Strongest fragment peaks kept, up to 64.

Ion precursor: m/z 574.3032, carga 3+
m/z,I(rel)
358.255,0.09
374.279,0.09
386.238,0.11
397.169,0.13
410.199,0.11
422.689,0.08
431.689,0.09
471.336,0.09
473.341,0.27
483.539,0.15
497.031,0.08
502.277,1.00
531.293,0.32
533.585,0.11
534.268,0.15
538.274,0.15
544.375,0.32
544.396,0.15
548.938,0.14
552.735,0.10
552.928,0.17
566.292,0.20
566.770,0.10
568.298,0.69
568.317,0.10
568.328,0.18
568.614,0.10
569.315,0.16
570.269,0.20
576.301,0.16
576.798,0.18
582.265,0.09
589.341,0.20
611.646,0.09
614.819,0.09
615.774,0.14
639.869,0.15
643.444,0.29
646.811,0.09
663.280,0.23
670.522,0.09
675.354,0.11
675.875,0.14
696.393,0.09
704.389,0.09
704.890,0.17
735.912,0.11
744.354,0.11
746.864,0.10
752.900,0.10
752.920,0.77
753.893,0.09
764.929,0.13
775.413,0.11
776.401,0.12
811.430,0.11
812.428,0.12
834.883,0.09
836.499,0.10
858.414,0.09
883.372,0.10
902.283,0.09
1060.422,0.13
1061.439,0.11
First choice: ESPQ(+0.98)THYYAVAVVKK
Chance of being right: 0.98
Formula: C79H121N19O24; Mass error: +2.7 ppm; Bond coverage: 9 of 14; Order not fixed by the main ion series: H6-A9, V13-K15
Marked peaks: 374.279 y3 | 473.341 y4 | 502.277 y13+++ | 531.293 y14+++ | 544.375 y5 | 568.298 prec-H2O+++ | 589.341 y10++ | 615.774 b11-H2O++ | 639.869 y11++ | 643.444 y6 | 663.280 b6-H2O | 704.389 y12++ | 752.920 y13++ | 1060.422 b9-H2O | 1061.439 b9-NH3

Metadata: The sample was prepared from Bos taurus. Sample details: material: feces; setting: rewilded free-ranging herd, forest and coastal foraging; extract: microbial cell protein, in-gel tryptic digest. Peptides were generated by digestion with trypsin. Mass spectrometer used: timsTOF Pro.